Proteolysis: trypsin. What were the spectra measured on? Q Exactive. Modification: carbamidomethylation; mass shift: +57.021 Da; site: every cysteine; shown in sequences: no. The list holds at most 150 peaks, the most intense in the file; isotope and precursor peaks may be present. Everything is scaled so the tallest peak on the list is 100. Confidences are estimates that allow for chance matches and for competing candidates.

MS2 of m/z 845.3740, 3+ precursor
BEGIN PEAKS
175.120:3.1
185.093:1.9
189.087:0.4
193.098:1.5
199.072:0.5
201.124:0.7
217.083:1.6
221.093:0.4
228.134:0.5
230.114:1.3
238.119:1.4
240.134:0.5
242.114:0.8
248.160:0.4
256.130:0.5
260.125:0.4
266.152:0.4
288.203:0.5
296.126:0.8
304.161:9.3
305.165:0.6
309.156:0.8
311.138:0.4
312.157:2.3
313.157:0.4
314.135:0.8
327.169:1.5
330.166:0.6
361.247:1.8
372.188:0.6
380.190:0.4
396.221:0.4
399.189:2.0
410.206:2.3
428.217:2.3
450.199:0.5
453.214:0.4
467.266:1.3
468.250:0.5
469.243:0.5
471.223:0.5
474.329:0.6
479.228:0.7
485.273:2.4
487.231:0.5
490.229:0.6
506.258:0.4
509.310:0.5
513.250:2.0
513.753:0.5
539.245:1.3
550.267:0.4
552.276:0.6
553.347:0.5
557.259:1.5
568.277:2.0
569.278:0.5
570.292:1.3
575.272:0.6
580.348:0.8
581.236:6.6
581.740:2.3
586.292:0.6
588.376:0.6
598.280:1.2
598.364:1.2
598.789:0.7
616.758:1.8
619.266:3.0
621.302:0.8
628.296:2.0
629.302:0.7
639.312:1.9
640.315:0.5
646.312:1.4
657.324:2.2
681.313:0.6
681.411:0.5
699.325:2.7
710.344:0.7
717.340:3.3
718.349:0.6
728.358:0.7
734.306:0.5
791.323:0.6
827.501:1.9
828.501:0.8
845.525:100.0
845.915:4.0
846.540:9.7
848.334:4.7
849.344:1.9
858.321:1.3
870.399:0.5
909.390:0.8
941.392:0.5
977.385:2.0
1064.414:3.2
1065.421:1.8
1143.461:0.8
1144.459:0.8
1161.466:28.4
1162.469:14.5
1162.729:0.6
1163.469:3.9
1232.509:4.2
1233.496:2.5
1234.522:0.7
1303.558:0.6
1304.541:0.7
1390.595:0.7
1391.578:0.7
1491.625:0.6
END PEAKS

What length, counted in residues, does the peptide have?
Number of residues: 27.

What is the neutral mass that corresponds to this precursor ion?
M = (m/z − 1.00728) × 3 = 2533.100 Da.

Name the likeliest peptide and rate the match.
ESLSSAAAPASATSAAPSEGGDEADER
Est. probability: 99%

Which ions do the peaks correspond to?
175.12: y1; 185.09: int. PS; 189.09: a2; 199.07: b2-H2O; 201.12: int. SL; 217.08: b2; 230.11: int. SAA; 238.12: int. PAS-H2O; 240.13: int. AAP; 242.11: int. SAT-H2O; 256.13: int. PAS; 260.13: int. SAT; 296.13: int. PSE-H2O; 304.16: y2; 305.17: y2 isotope; 312.16: b3-H2O; 314.14: int. PSE; 327.17: int. APAS; 330.17: b3; 399.19: b4-H2O; 428.22: int. PASAT; 490.23: y4; 557.26: b6-H2O; 575.27: b6; 581.24: y11++; 581.74: y11++ isotope; 616.76: y12++; 619.27: y5; 628.30: b7-H2O; 629.30: b7-H2O isotope; 646.31: b7; 699.33: b8-H2O; 717.34: b8; 718.35: b8 isotope; 734.31: y6; 791.32: y7; 848.33: y8; 849.34: y8 isotope; 909.39: y19++; 977.39: y9; 1064.41: y10; 1065.42: y10 isotope; 1143.46: y11-H2O; 1144.46: y11-NH3; 1161.47: y11; 1162.47: y11 isotope; 1163.47: y11 2nd isotope; 1232.51: y12; 1303.56: y13; 1390.60: y14; 1491.63: y15